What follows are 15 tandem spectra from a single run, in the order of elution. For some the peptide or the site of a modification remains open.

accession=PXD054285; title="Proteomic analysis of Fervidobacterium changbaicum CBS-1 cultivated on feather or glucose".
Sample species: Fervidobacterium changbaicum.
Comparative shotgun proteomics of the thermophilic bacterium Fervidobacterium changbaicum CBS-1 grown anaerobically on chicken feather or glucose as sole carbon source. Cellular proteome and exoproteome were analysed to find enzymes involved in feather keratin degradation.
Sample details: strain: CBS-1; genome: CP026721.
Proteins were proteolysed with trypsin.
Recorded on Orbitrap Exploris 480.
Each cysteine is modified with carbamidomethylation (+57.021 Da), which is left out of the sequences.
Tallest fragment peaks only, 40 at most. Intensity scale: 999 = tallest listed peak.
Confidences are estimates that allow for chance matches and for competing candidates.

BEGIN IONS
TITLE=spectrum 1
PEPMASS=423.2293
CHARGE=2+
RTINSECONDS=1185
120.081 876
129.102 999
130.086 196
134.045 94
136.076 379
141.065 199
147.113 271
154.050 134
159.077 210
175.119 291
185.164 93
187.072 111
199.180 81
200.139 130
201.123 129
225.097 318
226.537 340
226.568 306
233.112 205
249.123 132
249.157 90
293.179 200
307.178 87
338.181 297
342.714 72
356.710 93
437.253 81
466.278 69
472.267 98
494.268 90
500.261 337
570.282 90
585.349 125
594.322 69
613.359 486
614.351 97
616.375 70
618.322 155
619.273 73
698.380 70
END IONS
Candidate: FKSHIVD - more likely than not
Labelled peaks:
y1	134.045
y2	233.112
y5	570.282
y6	698.380
b4	500.261
b5^2	307.178
b6^2	356.710
a4	472.267
internal-SHI	338.181
internal-KSHI	466.278
F immonium	120.081

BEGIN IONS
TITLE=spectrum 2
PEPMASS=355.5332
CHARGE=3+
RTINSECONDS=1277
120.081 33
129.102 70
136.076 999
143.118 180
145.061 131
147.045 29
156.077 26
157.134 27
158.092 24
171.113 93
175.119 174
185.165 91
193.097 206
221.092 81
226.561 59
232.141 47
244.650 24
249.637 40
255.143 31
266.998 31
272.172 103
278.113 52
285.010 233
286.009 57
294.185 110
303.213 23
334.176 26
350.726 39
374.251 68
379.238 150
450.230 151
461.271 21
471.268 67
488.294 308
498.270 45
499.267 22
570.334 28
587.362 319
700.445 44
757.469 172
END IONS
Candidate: SGYGLVNAKR - almost certain
Share of listed intensity explained: 75%
Peptide ends: one end was not made by the enzyme
Labelled peaks:
y1	175.119
y2	303.213
y3	374.251
y4	488.294
y4^2	244.650
y5	587.362
y5^2	294.185
y6	700.445
y6^2	350.726
y7	757.469
y7^2	379.238
b2	145.061
y1-NH3	158.092
y4-NH3	471.268
y5-NH3	570.334
internal-GL-CO	143.118
internal-GL	171.113
internal-GY-CO	193.097
internal-GY	221.092
internal-GYG	278.113
internal-YGL	334.176
Y immonium	136.076

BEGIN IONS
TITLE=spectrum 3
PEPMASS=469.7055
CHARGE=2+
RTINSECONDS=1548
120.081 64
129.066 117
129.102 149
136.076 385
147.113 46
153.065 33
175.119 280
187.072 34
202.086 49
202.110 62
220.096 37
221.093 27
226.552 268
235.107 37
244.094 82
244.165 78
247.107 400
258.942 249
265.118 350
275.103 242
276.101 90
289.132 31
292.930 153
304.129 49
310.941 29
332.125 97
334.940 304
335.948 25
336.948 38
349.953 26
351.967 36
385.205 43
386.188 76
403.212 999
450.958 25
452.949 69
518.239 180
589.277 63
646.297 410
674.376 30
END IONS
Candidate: EYGADPMR - almost certain
Share of listed intensity explained: 59%
Peptide ends: one end was not made by the enzyme
Labelled peaks:
y1	175.119
y3	403.212
y4	518.239
y5	589.277
y6	646.297
y2-NH3	289.132
y3-NH3	386.188
b2-H2O	275.103
b3-H2O	332.125
a2	265.118
internal-GA	129.066
internal-AD	187.072
internal-YG	221.093
internal-GAD	244.094
Y immonium	136.076

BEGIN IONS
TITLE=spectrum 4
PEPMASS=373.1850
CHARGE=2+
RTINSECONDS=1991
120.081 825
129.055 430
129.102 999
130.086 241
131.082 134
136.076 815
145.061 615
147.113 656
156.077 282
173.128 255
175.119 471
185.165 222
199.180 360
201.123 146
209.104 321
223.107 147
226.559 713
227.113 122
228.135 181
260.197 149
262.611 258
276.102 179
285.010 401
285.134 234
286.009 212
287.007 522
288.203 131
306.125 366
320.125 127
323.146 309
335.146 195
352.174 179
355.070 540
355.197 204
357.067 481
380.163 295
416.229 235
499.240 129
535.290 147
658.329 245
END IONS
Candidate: no confident match

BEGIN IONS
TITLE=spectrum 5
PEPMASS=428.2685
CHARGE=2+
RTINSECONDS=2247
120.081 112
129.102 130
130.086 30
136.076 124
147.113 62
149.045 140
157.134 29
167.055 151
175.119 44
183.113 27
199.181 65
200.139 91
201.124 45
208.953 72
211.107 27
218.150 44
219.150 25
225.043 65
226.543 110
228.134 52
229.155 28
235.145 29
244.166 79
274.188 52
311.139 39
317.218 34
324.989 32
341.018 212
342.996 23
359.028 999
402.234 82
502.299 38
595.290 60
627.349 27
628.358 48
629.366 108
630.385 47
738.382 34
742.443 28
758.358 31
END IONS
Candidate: LNILPASK - more likely than not
Labelled peaks:
y1	147.113
y4	402.234
y7	742.443
b2	228.134
y1-H2O	129.102
y1-NH3	130.086
b2-NH3	211.107
a2	200.139

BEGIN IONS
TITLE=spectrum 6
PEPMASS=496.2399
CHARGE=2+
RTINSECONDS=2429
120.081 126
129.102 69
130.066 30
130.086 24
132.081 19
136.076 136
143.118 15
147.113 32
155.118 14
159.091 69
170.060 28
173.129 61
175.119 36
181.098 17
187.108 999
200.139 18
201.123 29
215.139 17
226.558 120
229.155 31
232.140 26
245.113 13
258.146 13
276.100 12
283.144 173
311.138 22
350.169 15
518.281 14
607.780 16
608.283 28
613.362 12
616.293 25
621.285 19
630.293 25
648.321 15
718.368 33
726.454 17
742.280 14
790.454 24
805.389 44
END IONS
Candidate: WSAEEIEK - highly likely
Share of listed intensity explained: 13%
Peptide ends: one end was not made by the enzyme
Labelled peaks:
y1	147.113
y4	518.281
y6	718.368
y7	805.389
y1-H2O	129.102
y1-NH3	130.086
y2-H2O	258.146
y5-NH3	630.293
W immonium	159.091

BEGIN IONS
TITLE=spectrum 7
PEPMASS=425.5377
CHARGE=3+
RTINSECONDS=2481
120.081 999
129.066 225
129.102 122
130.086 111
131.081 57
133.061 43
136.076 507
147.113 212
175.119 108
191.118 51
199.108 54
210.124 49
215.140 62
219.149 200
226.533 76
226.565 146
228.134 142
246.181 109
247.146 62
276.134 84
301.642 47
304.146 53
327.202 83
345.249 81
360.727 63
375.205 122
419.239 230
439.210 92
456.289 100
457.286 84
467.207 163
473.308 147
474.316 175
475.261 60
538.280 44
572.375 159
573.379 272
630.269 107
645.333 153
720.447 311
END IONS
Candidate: RM(+15.99)YYPEPFR - highly likely
Share of listed intensity explained: 41%
Peptide ends: one end was not made by the enzyme
Labelled peaks:
y1	175.119
y3	419.239
y3^2	210.124
y5	645.333
b2	304.146
b3	467.207
b4	630.269
a3	439.210
F immonium	120.081
Y immonium	136.076

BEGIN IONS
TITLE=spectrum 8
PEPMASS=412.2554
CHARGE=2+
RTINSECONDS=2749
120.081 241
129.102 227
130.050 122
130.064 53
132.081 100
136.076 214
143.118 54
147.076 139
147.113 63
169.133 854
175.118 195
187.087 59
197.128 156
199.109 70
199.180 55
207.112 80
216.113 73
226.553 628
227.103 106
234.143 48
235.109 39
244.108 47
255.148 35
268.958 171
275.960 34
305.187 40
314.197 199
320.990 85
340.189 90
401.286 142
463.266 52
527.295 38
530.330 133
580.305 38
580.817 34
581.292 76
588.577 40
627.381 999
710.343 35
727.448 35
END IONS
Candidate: PVPEIIR - highly likely
Share of listed intensity explained: 51%
Labelled peaks:
y1	175.118
y3	401.286
y4	530.330
y5	627.381
y5^2	314.197
b2	197.128
y5-H2O^2	305.187
a2	169.133
internal-PE-CO	199.109
internal-PE	227.103
internal-PEI	340.189

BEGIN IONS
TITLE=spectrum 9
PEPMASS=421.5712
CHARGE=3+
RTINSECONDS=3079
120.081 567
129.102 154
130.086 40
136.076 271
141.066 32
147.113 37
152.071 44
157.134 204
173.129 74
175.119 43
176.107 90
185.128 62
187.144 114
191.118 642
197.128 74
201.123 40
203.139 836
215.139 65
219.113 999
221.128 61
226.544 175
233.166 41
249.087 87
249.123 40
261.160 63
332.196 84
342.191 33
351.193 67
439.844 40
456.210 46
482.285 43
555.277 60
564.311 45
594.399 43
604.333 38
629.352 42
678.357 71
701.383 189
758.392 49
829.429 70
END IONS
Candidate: FTITVPDDKVK - more likely than not
Labelled peaks:
y1	147.113
y5	604.333
y6	701.383
y6^2	351.193
b2	249.123
y1-H2O	129.102
y1-NH3	130.086
y6-H2O^2	342.191
a2	221.128
F immonium	120.081

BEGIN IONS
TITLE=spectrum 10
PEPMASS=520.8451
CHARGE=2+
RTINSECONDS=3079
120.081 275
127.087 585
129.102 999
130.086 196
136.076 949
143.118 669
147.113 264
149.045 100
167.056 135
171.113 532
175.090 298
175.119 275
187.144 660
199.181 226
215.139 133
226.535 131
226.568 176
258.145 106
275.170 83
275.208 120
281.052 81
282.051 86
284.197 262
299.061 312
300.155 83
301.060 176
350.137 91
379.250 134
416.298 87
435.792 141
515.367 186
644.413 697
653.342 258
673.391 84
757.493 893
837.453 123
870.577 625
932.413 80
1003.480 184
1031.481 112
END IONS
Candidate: AVIIEVLKR - almost certain
Share of listed intensity explained: 39%
Peptide ends: one end was not made by the enzyme
Labelled peaks:
y1	175.119
y3	416.298
y4	515.367
y5	644.413
y6	757.493
y6^2	379.250
y7	870.577
y7^2	435.792
b2	171.113
b3	284.197
a2	143.118

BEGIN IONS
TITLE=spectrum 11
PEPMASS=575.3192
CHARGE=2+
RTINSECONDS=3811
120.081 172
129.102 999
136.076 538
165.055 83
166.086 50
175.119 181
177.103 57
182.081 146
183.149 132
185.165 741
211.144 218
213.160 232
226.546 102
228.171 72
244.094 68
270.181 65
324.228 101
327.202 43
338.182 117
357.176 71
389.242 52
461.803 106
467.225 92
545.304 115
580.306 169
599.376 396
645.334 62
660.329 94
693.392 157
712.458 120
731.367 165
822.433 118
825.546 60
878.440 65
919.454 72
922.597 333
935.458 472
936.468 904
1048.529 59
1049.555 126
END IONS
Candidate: VLNELIEYR with an M+1 precursor - almost certain
Share of listed intensity explained: 46%
Labelled peaks:
y1	175.119
y2	338.182
y3	467.225
y4	580.306
y5	693.392
y6	822.433
y7	936.468
y8	1049.555
b2	213.160
b3	327.202
y7-NH3	919.454
a2	185.165
internal-NE	244.094
internal-LNE	357.176
Y immonium	136.076

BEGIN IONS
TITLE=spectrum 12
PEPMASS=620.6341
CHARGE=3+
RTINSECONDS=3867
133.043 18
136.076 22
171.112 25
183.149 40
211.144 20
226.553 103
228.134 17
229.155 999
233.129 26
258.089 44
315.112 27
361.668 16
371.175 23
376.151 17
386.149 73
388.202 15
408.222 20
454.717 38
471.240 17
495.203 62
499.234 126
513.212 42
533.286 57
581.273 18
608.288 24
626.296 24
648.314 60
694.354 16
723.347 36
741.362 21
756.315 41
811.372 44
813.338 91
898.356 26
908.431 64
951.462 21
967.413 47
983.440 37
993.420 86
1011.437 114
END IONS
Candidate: TGKFM(+15.99)IAADPYDGGLMR with an M+1 precursor - highly likely
Share of listed intensity explained: 13%
Labelled peaks:
y5	533.286
y6	648.314
y7	811.372
y8	908.431
y8^2	454.717
b5	581.273
b6	694.354
b9	951.462
Y immonium	136.076

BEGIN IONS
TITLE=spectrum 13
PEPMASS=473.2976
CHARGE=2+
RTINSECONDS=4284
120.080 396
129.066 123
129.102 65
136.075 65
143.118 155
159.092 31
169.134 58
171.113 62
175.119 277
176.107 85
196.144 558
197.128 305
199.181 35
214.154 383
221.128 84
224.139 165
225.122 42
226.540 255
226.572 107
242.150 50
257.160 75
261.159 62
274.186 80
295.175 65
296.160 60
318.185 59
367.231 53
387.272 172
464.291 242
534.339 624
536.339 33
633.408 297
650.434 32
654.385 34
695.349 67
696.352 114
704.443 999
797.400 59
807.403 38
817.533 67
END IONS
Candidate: QIAVFLVR - almost certain
Share of listed intensity explained: 65%
Peptide ends: one end was not made by the enzyme
Labelled peaks:
y1	175.119
y2	274.186
y3	387.272
y4	534.339
y5	633.408
y6	704.443
y7	817.533
b2	242.150
y2-NH3	257.160
b2-H2O	224.139
b2-NH3	225.122
b3-H2O	295.175
b3-NH3	296.160
a2	214.154
prec-H2O^2	464.291
internal-AV-CO	143.118
internal-AV	171.113
internal-FL	261.159
F immonium	120.080

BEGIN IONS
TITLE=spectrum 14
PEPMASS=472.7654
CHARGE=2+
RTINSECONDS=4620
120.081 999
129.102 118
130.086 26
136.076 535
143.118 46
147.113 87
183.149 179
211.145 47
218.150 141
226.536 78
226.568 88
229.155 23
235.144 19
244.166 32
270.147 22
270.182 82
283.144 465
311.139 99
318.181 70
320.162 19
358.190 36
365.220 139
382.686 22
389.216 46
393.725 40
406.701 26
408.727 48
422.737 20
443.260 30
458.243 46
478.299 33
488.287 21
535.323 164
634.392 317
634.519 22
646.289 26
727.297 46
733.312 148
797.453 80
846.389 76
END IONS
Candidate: FYVGLFAK - almost certain
Share of listed intensity explained: 75%
Peptide ends: one end was not made by the enzyme
Labelled peaks:
y1	147.113
y2	218.150
y3	365.220
y4	478.299
y5	535.323
y6	634.392
y7	797.453
b2	311.139
y1-H2O	129.102
y1-NH3	130.086
a2	283.144
internal-VGL	270.182
internal-GLF	318.181
internal-YVG	320.162
internal-GLFA	389.216
F immonium	120.081
Y immonium	136.076

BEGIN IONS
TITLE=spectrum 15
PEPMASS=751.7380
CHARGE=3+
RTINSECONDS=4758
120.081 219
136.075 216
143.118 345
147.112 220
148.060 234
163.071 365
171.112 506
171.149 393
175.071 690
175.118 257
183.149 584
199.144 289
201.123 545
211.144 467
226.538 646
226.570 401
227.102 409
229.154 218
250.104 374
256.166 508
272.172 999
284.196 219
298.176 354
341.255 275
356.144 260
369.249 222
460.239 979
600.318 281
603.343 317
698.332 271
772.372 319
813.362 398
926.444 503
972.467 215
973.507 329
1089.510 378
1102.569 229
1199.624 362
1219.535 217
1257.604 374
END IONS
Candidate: VVGIVGIEGETPEELQTNIQK - highly likely
Share of listed intensity explained: 20%
Peptide ends: one end was not made by the enzyme
Labelled peaks:
y1	147.112
y5	603.343
y9	1102.569
y10	1199.624
y10^2	600.318
b2	199.144
b3	256.166
b4	369.249
a2	171.149
a4	341.255